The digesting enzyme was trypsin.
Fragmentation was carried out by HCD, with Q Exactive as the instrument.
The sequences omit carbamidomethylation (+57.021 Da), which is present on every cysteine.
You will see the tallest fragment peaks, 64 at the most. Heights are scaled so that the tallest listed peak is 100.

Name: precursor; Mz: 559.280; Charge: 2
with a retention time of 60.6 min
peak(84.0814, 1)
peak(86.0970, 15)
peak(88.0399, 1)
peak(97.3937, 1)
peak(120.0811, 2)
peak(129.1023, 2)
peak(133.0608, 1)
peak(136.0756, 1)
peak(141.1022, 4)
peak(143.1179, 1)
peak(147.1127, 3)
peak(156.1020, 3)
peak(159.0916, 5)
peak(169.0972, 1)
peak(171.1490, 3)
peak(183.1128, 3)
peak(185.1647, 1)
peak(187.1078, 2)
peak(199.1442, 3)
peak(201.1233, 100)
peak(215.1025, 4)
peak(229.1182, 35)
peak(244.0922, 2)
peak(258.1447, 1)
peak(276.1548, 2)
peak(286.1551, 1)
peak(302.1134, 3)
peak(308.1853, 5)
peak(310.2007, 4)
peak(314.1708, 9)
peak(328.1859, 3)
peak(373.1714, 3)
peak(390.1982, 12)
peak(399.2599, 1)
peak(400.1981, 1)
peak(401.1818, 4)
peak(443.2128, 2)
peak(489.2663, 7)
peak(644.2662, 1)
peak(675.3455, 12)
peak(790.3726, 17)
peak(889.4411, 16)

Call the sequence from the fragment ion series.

The precursor sits at m/z 559.280 with charge 2+, so the neutral mass is 1116.545 Da.

y ions, from the C-terminus, starting at water plus a proton (19.018):
y1 147.1127: +128.0949 = K
y2 276.1548: +129.0421 = E
y3 390.1982: +114.0434 = N
y4 489.2663: +99.0681 = V
y5 675.3455: +186.0792 = W
y6 790.3726: +115.0271 = D
y7 889.4411: +99.0685 = V
Mass difference, last y ion to MH+: 228.11 = a gap that fits D + L/I, or E + V, or M + P (order open)

Here is the b series, read from the N-terminus and starting from a proton (1.007):
b2 229.1182: +228.1109 = a gap that fits D + L/I, or E + V, or M + P (order open)
b3 328.1859: +99.0677 = V
b4 443.2128: +115.0269 = D

Together the steps give [228.1109]VDWVNEK, with each open stretch written as its mass.

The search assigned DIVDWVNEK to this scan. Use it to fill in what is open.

228.1109: DI, 228.111 by calculation
The peptide's calculated mass is 1116.545 Da.

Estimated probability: 0.99
Fragment ions:
a2: 201.1233
b2: 229.1182
y6: 790.3726
y7: 889.4411
imm. L/I: 86.0970
y3: 390.1982
y5: 675.3455
y4: 489.2663
imm. W: 159.0916
VD internal: 215.1025
VDW internal: 401.1818
y3-NH3: 373.1714
DW internal: 302.1134
b3: 328.1859
y1: 147.1127
VD-CO internal: 187.1078
NE internal: 244.0922
y1-H2O: 129.1023
y2: 276.1548
b4: 443.2128
y2-H2O: 258.1447
a1: 88.0399
imm. K-NH3: 84.0814
WV internal: 286.1551
WVN internal: 400.1981